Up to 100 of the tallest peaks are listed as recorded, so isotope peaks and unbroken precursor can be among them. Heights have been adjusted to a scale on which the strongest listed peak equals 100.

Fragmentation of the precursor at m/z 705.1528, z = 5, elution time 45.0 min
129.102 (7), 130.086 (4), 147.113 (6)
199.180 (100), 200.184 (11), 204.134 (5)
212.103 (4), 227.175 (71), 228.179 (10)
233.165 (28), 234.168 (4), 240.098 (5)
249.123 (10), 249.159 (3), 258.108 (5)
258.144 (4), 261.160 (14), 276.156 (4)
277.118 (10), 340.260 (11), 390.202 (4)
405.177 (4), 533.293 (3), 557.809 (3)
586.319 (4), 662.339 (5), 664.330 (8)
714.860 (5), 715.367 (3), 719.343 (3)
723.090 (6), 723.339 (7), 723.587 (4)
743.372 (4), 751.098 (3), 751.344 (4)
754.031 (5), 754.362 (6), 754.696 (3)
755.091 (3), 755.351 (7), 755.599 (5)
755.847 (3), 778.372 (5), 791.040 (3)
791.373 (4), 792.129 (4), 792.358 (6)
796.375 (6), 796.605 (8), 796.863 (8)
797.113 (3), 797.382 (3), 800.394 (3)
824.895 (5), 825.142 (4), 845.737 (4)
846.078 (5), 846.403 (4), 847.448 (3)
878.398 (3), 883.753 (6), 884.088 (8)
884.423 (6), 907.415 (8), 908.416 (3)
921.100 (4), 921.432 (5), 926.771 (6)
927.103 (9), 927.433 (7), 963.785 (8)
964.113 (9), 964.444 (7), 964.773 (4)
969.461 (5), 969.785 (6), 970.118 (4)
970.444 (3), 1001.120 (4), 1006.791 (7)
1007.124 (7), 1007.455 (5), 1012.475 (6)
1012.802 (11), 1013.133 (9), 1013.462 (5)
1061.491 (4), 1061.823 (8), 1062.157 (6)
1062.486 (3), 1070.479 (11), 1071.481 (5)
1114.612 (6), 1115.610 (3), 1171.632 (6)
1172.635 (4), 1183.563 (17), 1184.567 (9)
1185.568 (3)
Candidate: IIIFEQENFQGHSHELNGPC(+57.02)PNLK(+57.02)ETGVEK
ID confidence: doubtful
Could also be: IIIFEQENFQGHSH(+57.02)ELNGPC(+57.02)PNLKETGVEK, doubtful; IIIFEQENFQGH(+57.02)SHELNGPC(+57.02)PNLKETGVEK, doubtful; IIIFEQENFQGHSHE(+57.02)LNGPC(+57.02)PNLKETGVEK, doubtful
Interpreted peaks, assuming the first:
y1 +K: 147.113
y2 +E: 276.156
y5 +TGV: 533.293
y6 +E: 662.339
y7 +K(+57.02): 847.448
y10 +PNL: 1171.632
y10++: 586.319
y12++ +PC(+57.02): 714.860
y13++ +G: 743.372
y14++ +N: 800.394
y20+++: 754.031
y22+++ +FQ: 845.737
y23+++ +N: 883.753
y24+++ +E: 926.771
y25+++ +Q: 969.461
y26+++ +E: 1012.475
y27+++ +F: 1061.491
b2 +II: 227.175
b3 +I: 340.260
y1-H2O: 129.102
y1-NH3: 130.086
y2-H2O: 258.144
a2: 199.180
internal PN: 212.103
internal IF-CO: 233.165
internal EQ-H2O: 240.098
internal FE-CO: 249.123
internal EQ: 258.108
internal IF: 261.160
internal FE: 277.118
internal IFE: 390.202
internal FEQ: 405.177
a2 M+1: 200.184
b2 M+1: 228.179
internal IF-CO M+1: 234.168
y12++ M+1: 715.367
y20+++ M+1: 754.362
y20+++ M+2: 754.696
y22+++ M+1: 846.078
y23+++ M+1: 884.088
y23+++ M+2: 884.423
y24+++ M+1: 927.103
y24+++ M+2: 927.433
y26+++ M+1: 1012.802
y26+++ M+2: 1013.133
y26+++ M+3: 1013.462
y27+++ M+1: 1061.823
y27+++ M+2: 1062.157
y27+++ M+3: 1062.486
y10 M+1: 1172.635

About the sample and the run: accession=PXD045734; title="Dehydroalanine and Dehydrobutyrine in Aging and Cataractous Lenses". Sampled organism(s): Homo sapiens. Sample conditions: material: lens fiber cells; extract: urea-insoluble fraction; lens region: cortex. Digested with trypsin. Instrument: Q Exactive, HCD.